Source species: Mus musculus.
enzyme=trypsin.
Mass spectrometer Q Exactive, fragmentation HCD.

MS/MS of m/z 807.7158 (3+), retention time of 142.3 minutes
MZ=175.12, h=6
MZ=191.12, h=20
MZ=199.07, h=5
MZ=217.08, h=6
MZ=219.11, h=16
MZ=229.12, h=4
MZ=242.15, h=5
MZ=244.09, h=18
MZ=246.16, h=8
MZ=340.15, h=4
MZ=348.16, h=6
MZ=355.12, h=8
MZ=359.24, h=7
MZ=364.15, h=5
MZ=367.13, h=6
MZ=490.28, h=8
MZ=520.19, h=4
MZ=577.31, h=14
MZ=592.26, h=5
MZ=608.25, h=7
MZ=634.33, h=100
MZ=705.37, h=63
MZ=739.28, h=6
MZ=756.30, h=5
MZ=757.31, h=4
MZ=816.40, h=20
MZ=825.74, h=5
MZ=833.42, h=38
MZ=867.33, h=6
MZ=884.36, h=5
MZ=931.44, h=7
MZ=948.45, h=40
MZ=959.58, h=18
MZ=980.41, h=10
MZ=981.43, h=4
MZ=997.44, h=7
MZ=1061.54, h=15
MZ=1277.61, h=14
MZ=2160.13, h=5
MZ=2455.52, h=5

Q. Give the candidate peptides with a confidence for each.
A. AFEYNMQIFSELDQAGSMLAR (99%)

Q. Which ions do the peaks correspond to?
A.
  175.12 y_1
  246.16 y_2
  359.24 y_3
  490.28 y_4
  577.31 y_5
  634.33 y_6
  705.37 y_7
  833.42 y_8
  948.45 y_9
  1061.54 y_10
  1277.61 y_12
  219.11 b_2
  348.16 b_3
  756.30 b_6
  884.36 b_7
  997.44 b_8
  816.40 y_8-NH3
  931.44 y_9-NH3
  739.28 b_6-NH3
  867.33 b_7-NH3
  980.41 b_8-NH3
  191.12 a_2
  199.07 int. SE-H2O
  217.08 int. SE
  229.12 int. LD
  242.15 int. QI
  244.09 int. DQ
  364.15 int. FSE

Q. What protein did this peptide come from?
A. Heme oxygenase 2 (Hmox2, O70252), residues 225 to 245.